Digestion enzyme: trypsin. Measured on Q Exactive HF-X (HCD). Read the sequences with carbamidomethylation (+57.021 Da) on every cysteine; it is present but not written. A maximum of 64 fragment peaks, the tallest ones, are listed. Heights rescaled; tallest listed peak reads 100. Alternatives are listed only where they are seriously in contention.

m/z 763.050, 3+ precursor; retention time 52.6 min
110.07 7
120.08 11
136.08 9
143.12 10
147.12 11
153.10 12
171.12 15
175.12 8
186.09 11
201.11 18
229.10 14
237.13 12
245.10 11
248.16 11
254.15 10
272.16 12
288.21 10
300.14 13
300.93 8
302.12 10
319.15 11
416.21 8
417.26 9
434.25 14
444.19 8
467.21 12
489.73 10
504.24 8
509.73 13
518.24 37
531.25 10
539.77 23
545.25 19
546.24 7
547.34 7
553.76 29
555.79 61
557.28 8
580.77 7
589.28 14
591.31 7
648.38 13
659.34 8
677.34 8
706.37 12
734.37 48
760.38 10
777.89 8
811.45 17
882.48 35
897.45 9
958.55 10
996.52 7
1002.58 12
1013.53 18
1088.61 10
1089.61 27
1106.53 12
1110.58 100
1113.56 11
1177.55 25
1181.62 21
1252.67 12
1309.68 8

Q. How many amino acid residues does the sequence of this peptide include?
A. 22 residues long.

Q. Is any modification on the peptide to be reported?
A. Yes, this peptide has oxidation on M10.

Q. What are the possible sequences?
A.
#1 ANSGHPGLPM[Oxidation]GAAPMAYTLWTK 98%

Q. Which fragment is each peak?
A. 110.07 (immonium H), 136.08 (immonium Y), 143.12 (int. GL-CO), 147.12 (y1), 171.12 (int. GL), 186.09 (b2), 201.11 (int. PM-CO), 229.10 (int. PM), 245.10 (int. PM[Oxidation]), 248.16 (y2), 300.14 (int. APM), 302.12 (int. PM[Oxidation]G), 416.21 (b9^2), 434.25 (y3), 467.21 (b5), 489.73 (b10^2), 509.73 (b11-NH3^2), 518.24 (b11^2), 545.25 (b12-NH3^2), 546.24 (b6-H2O), 547.34 (y4), 553.76 (b12^2), 555.79 (y9^2), 580.77 (b13-NH3^2), 589.28 (b13^2), 591.31 (y10^2), 648.38 (y5), 677.34 (int. PMAYTL), 706.37 (a8), 734.37 (b8), 811.45 (y6), 882.48 (y7), 1013.53 (y8), 1106.53 (b12), 1110.58 (y9), 1113.56 (b13-CH4SO), 1177.55 (b13), 1181.62 (y10), 1309.68 (y12)

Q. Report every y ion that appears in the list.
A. y1, y2, y3, y4, y5, y6, y7, y8, y9, y10 and y12.

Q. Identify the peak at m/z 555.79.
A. Identity of m/z 555.79: y9^2 - the last 9 residues (PMAYTLWTK), charge 2+.